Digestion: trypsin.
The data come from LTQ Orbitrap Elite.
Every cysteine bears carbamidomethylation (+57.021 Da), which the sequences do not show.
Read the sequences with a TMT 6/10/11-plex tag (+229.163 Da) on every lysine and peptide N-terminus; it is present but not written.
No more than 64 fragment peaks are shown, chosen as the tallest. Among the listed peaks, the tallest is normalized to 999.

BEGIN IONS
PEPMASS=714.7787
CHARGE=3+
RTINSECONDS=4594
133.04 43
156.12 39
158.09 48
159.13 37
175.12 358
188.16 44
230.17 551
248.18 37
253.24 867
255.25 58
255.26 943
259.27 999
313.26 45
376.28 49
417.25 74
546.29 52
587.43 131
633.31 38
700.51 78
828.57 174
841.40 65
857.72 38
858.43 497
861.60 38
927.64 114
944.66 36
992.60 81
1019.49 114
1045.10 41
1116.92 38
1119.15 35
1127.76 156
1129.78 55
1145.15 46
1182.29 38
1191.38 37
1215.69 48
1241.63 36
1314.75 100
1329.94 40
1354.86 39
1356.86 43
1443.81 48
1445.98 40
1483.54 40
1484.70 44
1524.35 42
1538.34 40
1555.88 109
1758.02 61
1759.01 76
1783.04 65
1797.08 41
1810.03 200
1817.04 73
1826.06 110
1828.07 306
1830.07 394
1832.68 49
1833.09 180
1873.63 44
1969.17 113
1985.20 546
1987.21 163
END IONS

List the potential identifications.
KLQVKPQSELER (99%)

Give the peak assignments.
| m/z | ion |
|---|---|
| 175.12 | y1 |
| 417.25 | y3 |
| 546.29 | y4 |
| 633.31 | y5 |
| 858.43 | y7 |
| 1215.69 | y8 |
| 1314.75 | y9 |
| 1555.88 | y11 |
| 587.43 | b1 |
| 700.51 | b2 |
| 828.57 | b3 |
| 927.64 | b4 |
| 158.09 | y1-NH3 |
| 841.40 | y7-NH3 |
| 230.17 | intact tag |

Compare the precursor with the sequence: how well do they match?
The error is +0.1 ppm relative to the theoretical m/z of 714.7786.

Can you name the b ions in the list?
b1, b2, b3 and b4.

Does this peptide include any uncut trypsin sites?
The sequence shows 1: after K1.